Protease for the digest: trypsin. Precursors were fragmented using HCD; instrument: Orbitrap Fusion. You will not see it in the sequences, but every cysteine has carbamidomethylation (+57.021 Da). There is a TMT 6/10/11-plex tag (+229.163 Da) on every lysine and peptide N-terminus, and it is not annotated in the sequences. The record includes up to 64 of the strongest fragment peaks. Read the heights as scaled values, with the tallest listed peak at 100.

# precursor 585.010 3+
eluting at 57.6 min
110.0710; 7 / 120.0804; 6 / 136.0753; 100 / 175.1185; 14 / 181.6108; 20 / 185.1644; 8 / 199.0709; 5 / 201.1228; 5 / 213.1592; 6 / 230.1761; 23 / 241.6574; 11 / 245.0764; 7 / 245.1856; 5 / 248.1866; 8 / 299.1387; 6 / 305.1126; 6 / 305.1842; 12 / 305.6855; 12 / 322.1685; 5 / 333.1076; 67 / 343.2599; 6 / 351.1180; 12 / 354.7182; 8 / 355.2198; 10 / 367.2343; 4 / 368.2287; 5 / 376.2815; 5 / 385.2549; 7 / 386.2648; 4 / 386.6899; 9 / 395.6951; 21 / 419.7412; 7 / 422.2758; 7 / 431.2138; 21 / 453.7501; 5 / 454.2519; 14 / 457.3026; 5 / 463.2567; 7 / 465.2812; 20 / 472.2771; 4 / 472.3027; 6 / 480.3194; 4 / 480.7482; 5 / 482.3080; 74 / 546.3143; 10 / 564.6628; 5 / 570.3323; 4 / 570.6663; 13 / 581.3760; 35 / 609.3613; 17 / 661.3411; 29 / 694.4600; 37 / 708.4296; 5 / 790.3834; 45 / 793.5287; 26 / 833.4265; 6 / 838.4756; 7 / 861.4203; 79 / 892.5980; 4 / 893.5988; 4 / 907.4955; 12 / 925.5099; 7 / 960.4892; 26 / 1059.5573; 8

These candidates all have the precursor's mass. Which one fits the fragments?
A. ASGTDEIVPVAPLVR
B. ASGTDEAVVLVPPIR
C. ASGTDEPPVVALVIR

Answer: B, ASGTDEAVVLVPPIR.

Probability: 99%
Peak annotations: y1 (175.1185) | internal-VL-CO (185.1644) | internal-VL (213.1592) | y4²⁺ (241.6574) | internal-DE (245.0764) | y3-NH3 (368.2287) | y3 (385.2549) | y4-NH3 (465.2812) | y4 (482.3080) | b4 (546.3143) | y5 (581.3760) | b5 (661.3411) | y6 (694.4600) | b6 (790.3834) | y7 (793.5287) | b7 (861.4203) | y8 (892.5980) | y8 M+1 (893.5988) | b8 (960.4892) | b9 (1059.5573)